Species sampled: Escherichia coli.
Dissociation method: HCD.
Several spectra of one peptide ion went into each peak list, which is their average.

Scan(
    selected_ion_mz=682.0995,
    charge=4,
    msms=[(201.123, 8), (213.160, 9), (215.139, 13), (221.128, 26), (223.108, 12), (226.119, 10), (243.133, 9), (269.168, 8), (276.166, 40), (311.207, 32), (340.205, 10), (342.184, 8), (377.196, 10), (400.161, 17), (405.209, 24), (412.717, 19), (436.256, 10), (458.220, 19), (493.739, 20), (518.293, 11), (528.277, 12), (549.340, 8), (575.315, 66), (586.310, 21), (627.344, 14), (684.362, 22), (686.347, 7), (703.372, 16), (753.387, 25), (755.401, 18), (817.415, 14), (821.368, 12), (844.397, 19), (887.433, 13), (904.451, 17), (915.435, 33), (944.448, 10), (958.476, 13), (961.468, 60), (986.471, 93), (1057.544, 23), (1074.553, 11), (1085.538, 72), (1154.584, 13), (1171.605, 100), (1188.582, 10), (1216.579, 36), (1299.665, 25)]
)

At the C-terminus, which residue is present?
Arginine [R].

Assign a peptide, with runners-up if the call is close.
RLEEVGC[Carbamidomethyl]AAVMPLGAPIGSNQGLETR, probability 99%

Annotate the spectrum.
* 1171.605 = y11
* 986.471 = b9
* 1085.538 = b10
* 575.315 = y5
* 961.468 = y9
* 276.166 = y2
* 1216.579 = b11
* 915.435 = b8
* 1299.665 = y13
* 405.209 = y3
* 1057.544 = a10
* 684.362 = b6
* 586.310 = y11²⁺
* 493.739 = b9²⁺
* 458.220 = b8²⁺
* 844.397 = b7
* 755.401 = y15²⁺
* 904.451 = y8
* 703.372 = y6
* 627.344 = b5
* 817.415 = y7
* 1154.584 = y11-NH3
* 215.139 = internal LE-CO
* 958.476 = a9
* 887.433 = a8
* 528.277 = b4
* 1074.553 = y10
* 518.293 = y4
* 436.256 = internal PLGAP
* 226.119 = internal GAP
* 1188.582 = a11
* 944.448 = y9-NH3
* 243.133 = internal LE
* 549.340 = internal PLGAPI
* 342.184 = internal MPL
* 686.347 = y6-NH3